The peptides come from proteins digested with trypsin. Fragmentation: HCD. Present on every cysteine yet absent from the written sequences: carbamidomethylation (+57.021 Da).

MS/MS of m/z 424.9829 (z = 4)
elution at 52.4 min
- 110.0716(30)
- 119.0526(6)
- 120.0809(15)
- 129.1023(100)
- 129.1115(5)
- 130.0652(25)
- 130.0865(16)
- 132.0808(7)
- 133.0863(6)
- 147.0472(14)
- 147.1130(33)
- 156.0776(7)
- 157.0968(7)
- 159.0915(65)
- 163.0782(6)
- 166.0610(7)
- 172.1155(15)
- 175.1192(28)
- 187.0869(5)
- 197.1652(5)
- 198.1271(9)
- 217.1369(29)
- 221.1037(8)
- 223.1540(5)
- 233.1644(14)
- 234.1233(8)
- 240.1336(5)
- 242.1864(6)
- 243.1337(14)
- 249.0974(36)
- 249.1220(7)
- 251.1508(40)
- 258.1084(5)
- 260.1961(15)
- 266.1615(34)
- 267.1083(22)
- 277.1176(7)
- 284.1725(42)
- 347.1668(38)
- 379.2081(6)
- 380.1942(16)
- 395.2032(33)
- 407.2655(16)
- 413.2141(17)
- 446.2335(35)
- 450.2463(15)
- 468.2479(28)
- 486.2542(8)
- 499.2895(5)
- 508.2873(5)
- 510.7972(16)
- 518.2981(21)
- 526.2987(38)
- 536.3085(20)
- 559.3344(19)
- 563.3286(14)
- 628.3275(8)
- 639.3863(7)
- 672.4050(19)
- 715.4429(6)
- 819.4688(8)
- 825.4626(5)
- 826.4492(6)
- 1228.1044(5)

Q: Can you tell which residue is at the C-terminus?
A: Lysine, written K.

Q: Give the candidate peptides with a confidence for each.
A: MIKEQIEWLIEHK 0.99

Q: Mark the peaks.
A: y(1) (147.1130); y(2) (284.1725); y(3) (413.2141); y(4) (526.2987); y(5) (639.3863); y(6) (825.4626); y(1)-H2O (129.1023); y(1)-NH3 (130.0865); y(2)-H2O (266.1615); y(3)-H2O (395.2032); y(4)-H2O (508.2873); a(2) (217.1369); int IEH (380.1942); int IKEQ (499.2895); H immonium (110.0716); W immonium (159.0915)